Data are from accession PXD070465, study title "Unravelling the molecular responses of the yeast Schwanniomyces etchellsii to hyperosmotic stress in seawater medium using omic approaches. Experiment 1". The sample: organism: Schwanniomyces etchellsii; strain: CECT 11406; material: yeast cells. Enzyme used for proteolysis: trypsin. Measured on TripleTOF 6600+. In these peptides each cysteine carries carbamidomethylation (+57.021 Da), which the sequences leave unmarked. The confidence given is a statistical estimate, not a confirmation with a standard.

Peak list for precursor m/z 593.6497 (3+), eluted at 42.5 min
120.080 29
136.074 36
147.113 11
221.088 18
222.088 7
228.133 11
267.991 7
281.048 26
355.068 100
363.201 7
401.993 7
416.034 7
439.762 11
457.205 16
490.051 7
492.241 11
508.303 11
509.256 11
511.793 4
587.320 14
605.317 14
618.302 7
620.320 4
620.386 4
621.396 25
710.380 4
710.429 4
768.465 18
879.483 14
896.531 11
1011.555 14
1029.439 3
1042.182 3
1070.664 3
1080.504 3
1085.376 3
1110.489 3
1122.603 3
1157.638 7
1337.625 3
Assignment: QVYTIYDQFLTFLK (confidence 99%)
Monoisotopic mass: 1777.9291 Da
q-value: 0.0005
Observed mass: 1777.927 Da
Identified fragments: y1 147.11, y4 508.30, y5 621.40, y6 768.47, y7 896.53, y8 1011.56, b2 228.13, b4 492.24, y7-NH3 879.48, y7-H2O²⁺ 439.76, b5-H2O 587.32, a3 363.20, F immonium 120.08, Y immonium 136.07